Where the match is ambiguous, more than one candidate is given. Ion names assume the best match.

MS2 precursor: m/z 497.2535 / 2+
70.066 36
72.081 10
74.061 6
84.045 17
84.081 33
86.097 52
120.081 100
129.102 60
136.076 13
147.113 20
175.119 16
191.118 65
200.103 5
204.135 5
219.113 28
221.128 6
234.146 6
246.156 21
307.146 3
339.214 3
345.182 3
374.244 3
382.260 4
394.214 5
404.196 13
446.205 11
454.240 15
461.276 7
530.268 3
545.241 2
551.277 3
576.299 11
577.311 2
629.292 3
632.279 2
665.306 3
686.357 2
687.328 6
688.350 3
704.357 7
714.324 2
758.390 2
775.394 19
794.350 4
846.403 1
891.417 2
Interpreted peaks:
y1 +K	147.113
y3 +NL	374.244
y4 +S	461.276
y5 +D	576.299
y6 +Q	704.357
y7 +A	775.394
b2 +AF	219.113
y1-H2O	129.102
y6-NH3	687.328
a2	191.118
int AQ	200.103
imm Q-NH3	84.045
imm K-NH3	84.081
imm L/I	86.097
imm F	120.081
Candidate peptides:
* AFAQDSNLK (99%)
Formula: C43H68N12O15 | Calculated mass: 992.4927 Da | Mass error: -0.3 ppm | Matched intensity: 67% | Species: Mus musculus | Observed mass: 992.492 Da | Order not shown by the fragments: A1-F2, N7-L8

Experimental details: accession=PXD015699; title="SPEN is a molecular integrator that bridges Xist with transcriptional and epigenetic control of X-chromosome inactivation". This sample is of Mus musculus origin. Sample conditions: material: nuclear extract; extract: GFP-trap immunoprecipitate. The sample was digested using trypsin. Tandem mass spectra were obtained on Q Exactive HF-X by means of HCD fragmentation.